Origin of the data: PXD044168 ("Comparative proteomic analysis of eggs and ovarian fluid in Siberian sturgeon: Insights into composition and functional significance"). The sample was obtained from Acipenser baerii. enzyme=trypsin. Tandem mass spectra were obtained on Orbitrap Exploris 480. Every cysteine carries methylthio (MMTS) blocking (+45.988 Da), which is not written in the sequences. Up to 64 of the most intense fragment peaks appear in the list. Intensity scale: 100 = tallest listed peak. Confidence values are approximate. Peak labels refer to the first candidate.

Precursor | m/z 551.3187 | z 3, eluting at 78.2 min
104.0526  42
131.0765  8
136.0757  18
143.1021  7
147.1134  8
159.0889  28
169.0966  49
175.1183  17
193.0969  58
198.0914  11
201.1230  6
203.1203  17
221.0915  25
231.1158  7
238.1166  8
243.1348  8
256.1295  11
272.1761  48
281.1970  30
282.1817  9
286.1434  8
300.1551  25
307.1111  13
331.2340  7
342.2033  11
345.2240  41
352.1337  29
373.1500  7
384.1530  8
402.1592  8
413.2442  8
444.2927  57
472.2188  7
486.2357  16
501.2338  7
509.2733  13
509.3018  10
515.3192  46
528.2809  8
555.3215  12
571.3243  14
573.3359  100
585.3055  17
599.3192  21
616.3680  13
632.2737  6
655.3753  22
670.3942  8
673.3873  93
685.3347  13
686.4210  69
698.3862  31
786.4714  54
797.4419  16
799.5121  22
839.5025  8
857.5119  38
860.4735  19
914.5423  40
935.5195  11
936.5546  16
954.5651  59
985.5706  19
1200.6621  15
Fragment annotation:
147.1134: y1 +K
331.2340: y3 +AL
515.3192: y5 +PS
616.3680: y6 +T
673.3873: y7 +G
786.4714: y8 +I
857.5119: y9 +A
954.5651: y10 +P
528.2809: b4
599.3192: b5 +A
698.3862: b6 +V
201.1230: y4-NH3²⁺
655.3753: y7-H2O
839.5025: y9-H2O
936.5546: y10-H2O
272.1761: a2
571.3243: a5
670.3942: a6
238.1166: int. GTP-H2O
256.1295: int. GTP
282.1817: int. PAI
300.1551: int. LDA
342.2033: int. ILD
159.0889: W immonium
First choice: WILDAVPAIGTPSALK
Match confidence: near certain
Next best: none close
Modified residues: none; Precursor mass error: -0.1 ppm; Matched intensity: 40%; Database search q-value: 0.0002; Measured neutral mass: 1650.934 Da; Stretches of unproven order: W1-D4, P12-S13, A14-L15
Another precursor seems to contribute: GYMVGSAADLLEVGLR/3 at m/z 550.95, with y1 175.1183, b2 221.0915, y3 345.2240, b3 352.1337, y4 444.2927, y5 573.3359, y6 686.4210, y9 985.5706, y12 1200.6621